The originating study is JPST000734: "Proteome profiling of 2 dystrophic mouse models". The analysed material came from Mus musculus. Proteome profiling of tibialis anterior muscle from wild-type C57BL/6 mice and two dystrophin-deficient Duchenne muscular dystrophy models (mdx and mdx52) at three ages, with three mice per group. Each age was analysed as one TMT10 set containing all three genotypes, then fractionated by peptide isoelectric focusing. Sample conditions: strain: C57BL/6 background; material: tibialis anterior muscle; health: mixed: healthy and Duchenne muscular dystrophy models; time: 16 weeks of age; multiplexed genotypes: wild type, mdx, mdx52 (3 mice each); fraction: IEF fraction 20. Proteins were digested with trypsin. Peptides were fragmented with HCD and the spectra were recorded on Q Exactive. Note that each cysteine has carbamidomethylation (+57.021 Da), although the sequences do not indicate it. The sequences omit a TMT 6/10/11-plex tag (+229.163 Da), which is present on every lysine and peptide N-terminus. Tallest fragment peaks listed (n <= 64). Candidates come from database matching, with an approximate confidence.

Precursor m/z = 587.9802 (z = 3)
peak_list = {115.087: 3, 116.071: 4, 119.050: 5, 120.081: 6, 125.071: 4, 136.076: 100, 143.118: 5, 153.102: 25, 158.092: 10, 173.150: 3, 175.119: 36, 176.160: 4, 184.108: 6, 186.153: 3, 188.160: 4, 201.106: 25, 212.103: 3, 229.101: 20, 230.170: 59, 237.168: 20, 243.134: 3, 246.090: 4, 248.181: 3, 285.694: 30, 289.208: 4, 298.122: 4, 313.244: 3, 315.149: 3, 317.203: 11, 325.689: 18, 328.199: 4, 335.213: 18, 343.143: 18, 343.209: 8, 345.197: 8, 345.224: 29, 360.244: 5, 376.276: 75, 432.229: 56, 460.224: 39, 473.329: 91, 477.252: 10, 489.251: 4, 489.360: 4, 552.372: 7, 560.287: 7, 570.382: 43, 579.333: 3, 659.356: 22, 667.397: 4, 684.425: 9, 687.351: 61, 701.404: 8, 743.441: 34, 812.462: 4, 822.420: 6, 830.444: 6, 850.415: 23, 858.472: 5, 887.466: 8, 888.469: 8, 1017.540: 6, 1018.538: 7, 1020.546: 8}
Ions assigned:
immonium Y: 136.076
internal-NP-28: 184.108
internal-PM-28: 201.106
internal-NP: 212.103
internal-PM: 229.101
tag ion: 230.170
y(2)^2: 237.168
internal-MN: 246.090
y(3)^2: 285.694
a(1): 317.203
internal-PMN: 343.143
b(1): 345.197
y(1): 376.276
a(2): 432.229
b(2): 460.224
y(2): 473.329
y(3)-18: 552.372
a(3): 560.287
y(3): 570.382
a(4): 659.356
y(4)-17: 667.397
y(4): 684.425
b(4): 687.351
a(5): 822.420
b(5): 850.415
Possible identities:
  DDQVYPMNPPK (very strong)
Monoisotopic mass: 1760.9173 Da
Cleavages seen: 8 of 10
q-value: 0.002
Protein match: Myosin-1 (Myh1, Q5SX40)
Taxon: Mus musculus
Observed mass: 1760.919 Da
Order not shown by the fragments: Q3-V4, P6-M7